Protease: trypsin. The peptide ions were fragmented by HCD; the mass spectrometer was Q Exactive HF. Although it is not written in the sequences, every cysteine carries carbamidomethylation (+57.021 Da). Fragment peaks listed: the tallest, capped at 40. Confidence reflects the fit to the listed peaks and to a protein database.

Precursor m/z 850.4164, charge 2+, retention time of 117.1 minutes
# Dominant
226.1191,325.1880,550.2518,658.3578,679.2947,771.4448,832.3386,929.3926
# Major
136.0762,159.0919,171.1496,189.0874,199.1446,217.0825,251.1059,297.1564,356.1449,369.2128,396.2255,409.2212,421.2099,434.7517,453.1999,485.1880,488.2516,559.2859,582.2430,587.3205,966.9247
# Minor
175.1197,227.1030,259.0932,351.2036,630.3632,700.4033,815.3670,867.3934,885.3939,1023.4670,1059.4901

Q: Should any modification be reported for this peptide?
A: No modifications to list.

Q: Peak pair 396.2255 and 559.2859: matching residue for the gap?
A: The separation is 163.0604, consistent with tyrosine (Y) at residue mass 163.0633.

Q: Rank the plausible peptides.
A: {"APQVYVLPPPEEEMT": "99%"}

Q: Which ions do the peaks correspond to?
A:
- y2+ +MT, 251.1059
- y7+, 832.3386
- y8+ +P, 929.3926
- b3+ +APQ, 297.1564
- b4+ +V, 396.2255
- b5+ +Y, 559.2859
- b6+ +V, 658.3578
- b7+ +L, 771.4448
- a6+, 630.3632
- internal PQV, 325.1880
- internal PEE, 356.1449
- internal PPPE, 421.2099
- internal PPEE, 453.1999
- internal PEEE, 485.1880
- internal PQVY, 488.2516
- internal PPPEE, 550.2518
- internal PPEEE, 582.2430
- internal PQVYV, 587.3205
- internal PPPEEE, 679.2947
- internal PQVYVL, 700.4033
- imm. Y, 136.0762

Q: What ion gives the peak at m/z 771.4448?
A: m/z 771.4448: b7+, the first 7 residues (APQVYVL), charge 1+.

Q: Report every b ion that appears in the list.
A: b3, b4, b5, b6 and b7.

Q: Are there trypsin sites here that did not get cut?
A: No, none.

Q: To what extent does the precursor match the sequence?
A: The error is +0.5 ppm, given a calculated m/z of 850.4160.